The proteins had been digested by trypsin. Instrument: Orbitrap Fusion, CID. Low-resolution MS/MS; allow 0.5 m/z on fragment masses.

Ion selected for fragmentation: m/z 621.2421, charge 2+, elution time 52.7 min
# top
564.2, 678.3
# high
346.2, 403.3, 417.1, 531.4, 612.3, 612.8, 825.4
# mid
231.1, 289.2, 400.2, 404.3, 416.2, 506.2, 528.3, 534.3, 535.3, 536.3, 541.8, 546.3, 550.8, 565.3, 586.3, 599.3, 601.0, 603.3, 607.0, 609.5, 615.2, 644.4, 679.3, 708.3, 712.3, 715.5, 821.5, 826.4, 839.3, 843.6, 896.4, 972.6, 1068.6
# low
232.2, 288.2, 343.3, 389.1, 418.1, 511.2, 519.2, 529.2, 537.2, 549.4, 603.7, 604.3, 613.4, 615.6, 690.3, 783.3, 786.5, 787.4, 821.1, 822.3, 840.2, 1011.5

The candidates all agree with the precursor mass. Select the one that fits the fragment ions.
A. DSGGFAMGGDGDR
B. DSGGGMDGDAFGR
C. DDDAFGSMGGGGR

DDDAFGSMGGGGR (C).

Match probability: 99%
Peak labels:
y2	232.2
y3	289.2
y4	346.2
y5	403.3
y6	534.3
y8	678.3
y9	825.4
y10	896.4
y11	1011.5
b2	231.1
b4	417.1
b5	564.2
b7	708.3
b8	839.3
b5-H2O	546.3
b7-H2O	690.3
a4	389.1
a5	536.3
y7-H2O or b6-H2O	603.3
precursor-H2O++	612.3
y5 13C	404.3
b4 13C	418.1
y6 13C	535.3
b5 13C	565.3
y8 13C	679.3
y9 13C	826.4
b8 13C	840.2